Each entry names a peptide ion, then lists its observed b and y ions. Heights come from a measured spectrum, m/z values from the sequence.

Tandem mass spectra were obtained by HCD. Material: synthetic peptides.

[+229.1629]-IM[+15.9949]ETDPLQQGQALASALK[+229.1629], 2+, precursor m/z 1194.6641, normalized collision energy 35
343.254, int 388 "b1"
376.276, int 702 "y1"
489.360, int 343 "y2"
490.290, int 90 "b2"
560.397, int 269 "y3"
619.332, int 119 "b3"
647.429, int 507 "y4"
718.466, int 463 "y5"
720.380, int 104 "b4"
777.464, int 45 "y13++"
831.550, int 284 "y6"
835.407, int 806 "b5"
902.587, int 313 "y7"
932.460, int 30 "b6"
1030.646, int 104 "y8"
1045.544, int 149 "b7"
1087.667, int 433 "y9"
1173.602, int 179 "b8"
1215.726, int 313 "y10"
1301.661, int 90 "b9"
1343.784, int 164 "y11"
1358.682, int 30 "b10"
1456.869, int 45 "y12"
1486.741, int 60 "b11"
1553.921, int 1000 "y13"
1557.778, int 60 "b12"
1668.948, int 119 "y14"
1670.862, int 60 "b13"
1741.899, int 30 "b14"
1769.996, int 75 "y15"
1899.038, int 30 "y16"

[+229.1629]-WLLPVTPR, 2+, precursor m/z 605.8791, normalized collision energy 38
175.119, int 190 "y1"
272.172, int 250 "y2"
373.219, int 60 "y3"
416.250, int 610 "b1"
472.288, int 20 "y4"
529.334, int 690 "b2"
569.341, int 500 "y5"
642.418, int 1000 "b3"
682.425, int 240 "y6"
739.470, int 50 "b4"
795.509, int 390 "y7"
838.539, int 190 "b5"
939.586, int 140 "b6"

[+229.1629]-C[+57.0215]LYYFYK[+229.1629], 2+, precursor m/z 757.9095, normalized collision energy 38
376.276, int 580 "y1"
390.201, int 1000 "b1"
503.285, int 620 "b2"
539.339, int 560 "y2"
666.348, int 710 "b3"
686.407, int 470 "y3"
829.412, int 530 "b4"
849.471, int 390 "y4"
976.480, int 300 "b5"
1012.534, int 280 "y5"
1125.618, int 170 "y6"
1139.543, int 70 "b6"

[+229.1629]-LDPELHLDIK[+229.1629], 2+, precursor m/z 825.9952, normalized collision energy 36
343.254, int 150 "b1"
376.276, int 250 "y1"
427.768, int 10 "y5++"
458.281, int 1000 "b2"
484.311, int 20 "y6++"
489.360, int 480 "y2"
581.819, int 40 "b8++"
597.358, int 120 "y8++"
604.387, int 220 "y3"
654.872, int 10 "y9++"
717.471, int 190 "y4"
797.461, int 160 "b5"
854.530, int 180 "y5"
934.520, int 120 "b6"
967.614, int 80 "y6"
1047.604, int 50 "b7"
1162.631, int 230 "b8"
1193.709, int 520 "y8"
1275.715, int 40 "b9"
1308.736, int 60 "y9"